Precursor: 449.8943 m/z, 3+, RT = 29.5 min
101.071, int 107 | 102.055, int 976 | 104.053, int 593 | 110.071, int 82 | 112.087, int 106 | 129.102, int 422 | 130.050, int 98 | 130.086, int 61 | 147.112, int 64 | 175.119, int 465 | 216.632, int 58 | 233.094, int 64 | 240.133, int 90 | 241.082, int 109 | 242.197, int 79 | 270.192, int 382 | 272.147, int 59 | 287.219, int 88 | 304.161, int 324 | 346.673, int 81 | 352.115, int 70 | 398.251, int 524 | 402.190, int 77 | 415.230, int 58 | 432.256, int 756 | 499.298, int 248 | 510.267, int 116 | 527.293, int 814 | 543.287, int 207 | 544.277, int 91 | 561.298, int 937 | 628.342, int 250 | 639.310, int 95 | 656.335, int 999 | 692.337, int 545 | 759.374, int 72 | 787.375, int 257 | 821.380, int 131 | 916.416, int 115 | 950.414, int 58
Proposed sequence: RIQEEMEKER (confidence 0.99)
Molecular formula: C54H94N18O20S
Mass error: -0.1 ppm
Cleavages seen: 8 of 9
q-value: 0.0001
Protein match: Unconventional myosin-VI (Myo6, Q64331)
Neutral mass: 1346.661 Da
Order not shown by the fragments: R1-I2
Assigned peaks: 175.119 -> y1; 304.161 -> y2; 432.256 -> y3; 216.632 -> y3^2; 561.298 -> y4; 692.337 -> y5; 346.673 -> y5^2; 821.380 -> y6; 270.192 -> b2; 398.251 -> b3; 527.293 -> b4; 656.335 -> b5; 787.375 -> b6; 916.416 -> b7; 415.230 -> y3-17; 543.287 -> y4-18; 544.277 -> y4-17; 272.147 -> y4-18^2; 402.190 -> y6-18^2; 510.267 -> b4-17; 639.310 -> b5-17; 242.197 -> a2; 499.298 -> a4; 628.342 -> a5; 101.071 -> immonium Q; 102.055 -> immonium E; 104.053 -> immonium M; 112.087 -> immonium R-17

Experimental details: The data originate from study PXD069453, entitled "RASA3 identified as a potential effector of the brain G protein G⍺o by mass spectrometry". Species sampled: Mus musculus. The sample: material: whole brain lysate immunoprecipitate; treatment: control IgG IP; extract: gel plug in-gel tryptic digest. The digest was prepared with trypsin. Fragmentation was carried out by HCD, with Q Exactive Plus as the instrument.